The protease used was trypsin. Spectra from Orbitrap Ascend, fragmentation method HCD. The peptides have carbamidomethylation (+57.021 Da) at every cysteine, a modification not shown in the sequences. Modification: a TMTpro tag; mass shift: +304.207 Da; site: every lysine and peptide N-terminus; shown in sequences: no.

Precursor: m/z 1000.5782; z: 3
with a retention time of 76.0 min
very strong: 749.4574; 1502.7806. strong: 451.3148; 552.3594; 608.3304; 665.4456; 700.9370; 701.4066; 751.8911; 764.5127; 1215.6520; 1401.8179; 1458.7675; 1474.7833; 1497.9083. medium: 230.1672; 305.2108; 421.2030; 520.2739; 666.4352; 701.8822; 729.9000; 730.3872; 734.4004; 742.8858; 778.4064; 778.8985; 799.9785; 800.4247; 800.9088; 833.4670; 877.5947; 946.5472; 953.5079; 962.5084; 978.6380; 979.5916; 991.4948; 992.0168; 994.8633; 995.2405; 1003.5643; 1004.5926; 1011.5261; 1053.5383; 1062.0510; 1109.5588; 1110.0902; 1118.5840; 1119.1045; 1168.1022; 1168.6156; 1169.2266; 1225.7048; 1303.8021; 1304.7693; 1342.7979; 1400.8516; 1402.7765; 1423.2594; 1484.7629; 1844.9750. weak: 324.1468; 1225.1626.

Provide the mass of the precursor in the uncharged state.
2998.713 Da [(m/z − 1.00728) × 3].

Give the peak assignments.
451.3148 = y1 +K, 552.3594 = y2 +T, 665.4456 = y3 +L, 764.5127 = y4 +V, 877.5947 = y5 +L, 978.6380 = y6 +T, 1303.8021 = y9 +PEV, 1400.8516 = y10 +P, 700.9370 = y10^2, 1497.9083 = y11 +P, 749.4574 = y11^2, 799.9785 = y12^2 +T, 1003.5643 = b6, 1215.6520 = b8 +PD, 608.3304 = b8^2, 1502.7806 = b10 +WT, 751.8911 = b10^2, 800.4247 = b11^2 +P, 1011.5261 = b15^2, 1062.0510 = b16^2 +T, 1118.5840 = b17^2 +L, 1484.7629 = b10-18, 742.8858 = b10-18^2, 1053.5383 = b16-17^2, 1474.7833 = a10, 421.2030 = int(PPPE), 520.2739 = int(PPPEV), 305.2108 = cleaved tag

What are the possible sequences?
VREVSQPDWTPPPEVTLVLTK
Confidence in the match: probable, 90%

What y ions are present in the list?
y1, y2, y3, y4, y5, y6, y9, y10, y11 and y12.

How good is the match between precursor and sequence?
Calculated m/z: 1000.5736; error: +4.6 ppm.